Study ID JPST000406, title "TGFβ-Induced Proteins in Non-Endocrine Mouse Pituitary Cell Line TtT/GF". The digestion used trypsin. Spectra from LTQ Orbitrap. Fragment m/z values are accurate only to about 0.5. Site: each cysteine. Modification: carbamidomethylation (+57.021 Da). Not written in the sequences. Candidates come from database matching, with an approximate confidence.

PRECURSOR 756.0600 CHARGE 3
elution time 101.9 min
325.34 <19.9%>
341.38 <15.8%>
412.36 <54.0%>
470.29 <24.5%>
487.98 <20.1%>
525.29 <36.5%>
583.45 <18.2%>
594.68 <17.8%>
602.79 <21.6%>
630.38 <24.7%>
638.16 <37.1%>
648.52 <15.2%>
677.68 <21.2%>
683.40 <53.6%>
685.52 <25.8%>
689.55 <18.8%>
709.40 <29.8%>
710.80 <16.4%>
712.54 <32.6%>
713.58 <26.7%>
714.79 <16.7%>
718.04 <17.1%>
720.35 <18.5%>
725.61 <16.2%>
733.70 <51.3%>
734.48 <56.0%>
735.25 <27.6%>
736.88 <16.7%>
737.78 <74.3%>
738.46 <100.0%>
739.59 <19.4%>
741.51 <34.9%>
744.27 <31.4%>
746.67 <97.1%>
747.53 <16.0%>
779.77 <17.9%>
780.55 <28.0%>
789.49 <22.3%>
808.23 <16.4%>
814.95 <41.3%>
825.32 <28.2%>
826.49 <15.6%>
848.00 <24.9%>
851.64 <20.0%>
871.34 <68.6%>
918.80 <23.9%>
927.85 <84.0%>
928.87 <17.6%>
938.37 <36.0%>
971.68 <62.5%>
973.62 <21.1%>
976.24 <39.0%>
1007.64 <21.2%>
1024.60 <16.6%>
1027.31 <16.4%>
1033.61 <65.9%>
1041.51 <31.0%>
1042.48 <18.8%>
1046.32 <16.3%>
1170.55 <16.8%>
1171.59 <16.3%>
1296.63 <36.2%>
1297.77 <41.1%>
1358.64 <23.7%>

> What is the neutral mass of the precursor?
By the relation M = (m/z − 1.00728) × 3, M is 2265.158 Da.

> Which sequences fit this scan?
SINPDEAVAYGAAVQAAILSGDK[+6.0201]
Assignment confidence: 99%

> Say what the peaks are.
325.34 y3, 525.29 y5, 780.55 y8, 1007.64 y10, 685.52 y14^2, 1033.61 y21^2, 630.38 b13^2, 1358.64 b14, 744.27 b15^2, 779.77 b16^2, 814.95 b17^2, 871.34 b18^2, 971.68 b20^2, 1170.55 b12-H2O, 412.36 y4 or b4, 709.40 y7 or b7-H2O, 927.85 y19^2 or b19^2

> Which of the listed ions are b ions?
b13, b14, b15, b16, b17, b18 and b20.